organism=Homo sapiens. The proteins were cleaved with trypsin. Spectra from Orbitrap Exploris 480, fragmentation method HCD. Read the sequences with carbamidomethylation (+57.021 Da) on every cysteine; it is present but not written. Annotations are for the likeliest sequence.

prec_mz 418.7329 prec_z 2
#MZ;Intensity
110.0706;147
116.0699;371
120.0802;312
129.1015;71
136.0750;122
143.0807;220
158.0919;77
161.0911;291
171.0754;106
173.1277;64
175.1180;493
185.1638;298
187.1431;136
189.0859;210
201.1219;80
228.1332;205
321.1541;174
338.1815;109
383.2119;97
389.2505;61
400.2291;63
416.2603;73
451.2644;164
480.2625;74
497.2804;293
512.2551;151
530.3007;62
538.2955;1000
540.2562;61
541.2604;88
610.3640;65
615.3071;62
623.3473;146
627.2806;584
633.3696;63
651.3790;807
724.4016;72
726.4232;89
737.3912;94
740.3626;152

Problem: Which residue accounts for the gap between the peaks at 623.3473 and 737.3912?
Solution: Peak-to-peak difference 114.0439; matches asparagine (N), residue mass 114.0429.

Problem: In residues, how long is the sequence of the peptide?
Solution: Residues: 7.

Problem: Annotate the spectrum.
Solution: 120.0802 F immonium, 158.0919 y1-NH3, 175.1180 y1, 389.2505 y3, 623.3473 y5, 737.3912 y6

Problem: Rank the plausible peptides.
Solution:
* VNSFLTR: strong

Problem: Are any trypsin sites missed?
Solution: Zero missed sites.

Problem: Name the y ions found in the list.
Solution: y1, y3, y5 and y6.